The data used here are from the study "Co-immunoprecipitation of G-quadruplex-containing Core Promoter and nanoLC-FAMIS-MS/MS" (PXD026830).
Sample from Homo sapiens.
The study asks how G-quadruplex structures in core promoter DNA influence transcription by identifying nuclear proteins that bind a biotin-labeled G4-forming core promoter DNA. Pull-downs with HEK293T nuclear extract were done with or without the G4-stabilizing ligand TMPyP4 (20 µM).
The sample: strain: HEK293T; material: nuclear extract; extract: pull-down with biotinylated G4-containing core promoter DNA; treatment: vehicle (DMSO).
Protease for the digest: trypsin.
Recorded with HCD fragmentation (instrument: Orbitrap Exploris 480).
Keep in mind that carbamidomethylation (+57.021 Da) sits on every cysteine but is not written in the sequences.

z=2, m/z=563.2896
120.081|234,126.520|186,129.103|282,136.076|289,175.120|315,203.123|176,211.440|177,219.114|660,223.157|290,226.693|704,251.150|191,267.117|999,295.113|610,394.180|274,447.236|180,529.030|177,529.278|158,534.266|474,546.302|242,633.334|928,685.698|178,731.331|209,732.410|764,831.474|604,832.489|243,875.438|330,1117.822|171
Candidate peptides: {"YMVVVSTNGR": "99%"}
PTMs: none
Chemical formula: C48H80N14O15S
Error: -0.2 ppm
Intensity explained: 54%
Backbone bonds with an ion: 6 of 9
Taxon: Homo sapiens
Precursor neutral mass: 1124.565 Da
Fragment ions:
mz,ion
267.117,a2
633.334,y6
732.410,y7
295.113,b2
831.474,y8
534.266,y5
175.120,y1
136.076,imm. Y
394.180,b3
447.236,y4